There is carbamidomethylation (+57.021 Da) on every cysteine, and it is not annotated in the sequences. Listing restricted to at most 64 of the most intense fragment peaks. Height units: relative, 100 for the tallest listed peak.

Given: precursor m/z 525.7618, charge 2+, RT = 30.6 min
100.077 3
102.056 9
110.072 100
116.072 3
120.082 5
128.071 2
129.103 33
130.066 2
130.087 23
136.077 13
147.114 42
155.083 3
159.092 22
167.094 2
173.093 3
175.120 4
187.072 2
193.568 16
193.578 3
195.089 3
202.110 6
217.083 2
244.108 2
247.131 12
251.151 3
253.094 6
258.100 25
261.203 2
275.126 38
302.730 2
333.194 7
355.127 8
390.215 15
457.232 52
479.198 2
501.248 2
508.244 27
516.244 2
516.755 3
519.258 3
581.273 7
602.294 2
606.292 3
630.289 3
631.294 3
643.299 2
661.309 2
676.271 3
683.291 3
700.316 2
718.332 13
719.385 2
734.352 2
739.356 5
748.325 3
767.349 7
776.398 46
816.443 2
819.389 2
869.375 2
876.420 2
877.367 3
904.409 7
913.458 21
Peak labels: y1 +K at 147.11, y2 +W at 333.19, y3 +G at 390.22, y4 +E at 519.26, y5 +S at 606.29, y7 +GL at 776.40, y8 +H at 913.46, y8++ at 457.23, b2 +HH at 275.13, b6 at 661.31, b7 +G at 718.33, b8 +W at 904.41, y1-H2O at 129.10, y1-NH3 at 130.09, y4-H2O at 501.25, b6-H2O at 643.30, b7-H2O at 700.32, a2 at 247.13, a8 at 876.42, precursor-H2O++ at 516.76, internal HG-CO at 167.09, internal EG at 187.07, internal HG at 195.09, internal SE at 217.08, internal GW at 244.11, imm E at 102.06, imm H at 110.07, imm W at 159.09
Shortlist: {"HHGLSEGWK": "99%"}
PTMs: none; Intensity explained: 71%; Backbone bonds with an ion: 7 of 8; Protein: Suprabasin (SBSN, Q6UWP8); Organism: Homo sapiens; Observed mass: 1049.509 Da; Residues whose order the peaks leave open: G3-L4

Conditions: The sample material stems from Homo sapiens. Conditions of this sample: material: saliva; clinical group: healthy; fraction: 2. Fragmented using HCD.